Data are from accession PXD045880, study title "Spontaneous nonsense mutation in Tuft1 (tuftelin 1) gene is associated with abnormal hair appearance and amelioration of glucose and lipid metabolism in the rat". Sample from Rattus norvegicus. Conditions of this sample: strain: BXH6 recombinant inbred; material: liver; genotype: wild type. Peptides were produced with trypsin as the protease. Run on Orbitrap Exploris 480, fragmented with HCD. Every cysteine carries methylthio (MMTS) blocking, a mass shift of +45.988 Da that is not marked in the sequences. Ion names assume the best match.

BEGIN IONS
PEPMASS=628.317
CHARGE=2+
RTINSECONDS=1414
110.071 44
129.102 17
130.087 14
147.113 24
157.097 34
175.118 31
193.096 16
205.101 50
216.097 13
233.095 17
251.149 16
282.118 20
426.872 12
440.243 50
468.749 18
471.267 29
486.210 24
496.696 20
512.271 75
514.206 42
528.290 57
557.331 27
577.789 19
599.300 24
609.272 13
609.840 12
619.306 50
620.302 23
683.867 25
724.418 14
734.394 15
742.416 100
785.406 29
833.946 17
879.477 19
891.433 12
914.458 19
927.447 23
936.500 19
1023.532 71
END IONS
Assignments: y_1 at 175.118 | y_4 at 471.267 | y_5 at 528.290 | y_7 at 742.416 | y_8 at 879.477 | y_8^2 at 440.243 | y_9 at 936.500 | y_9^2 at 468.749 | y_10 at 1023.532 | y_10^2 at 512.271 | y_11^2 at 577.789 | b_2 at 233.095 | b_5 at 514.206 | a_2 at 205.101 | a_5 at 486.210 | prec-18^2 at 619.306 | internal HL at 251.149 | internal SGH at 282.118 | imm H at 110.071
Putative peptide: TMSGHLTGPQAR, 0.99
Mods: none | Formula: C51H86N18O17S | Calculated monoisotopic mass: 1254.6139 Da | Share of listed intensity explained: 65% | Source protein: Intersectin-1 (Itsn1, Q9WVE9) | Position in protein: 235-246 | Order not fixed by the main ion series: L6-T7, P9-A11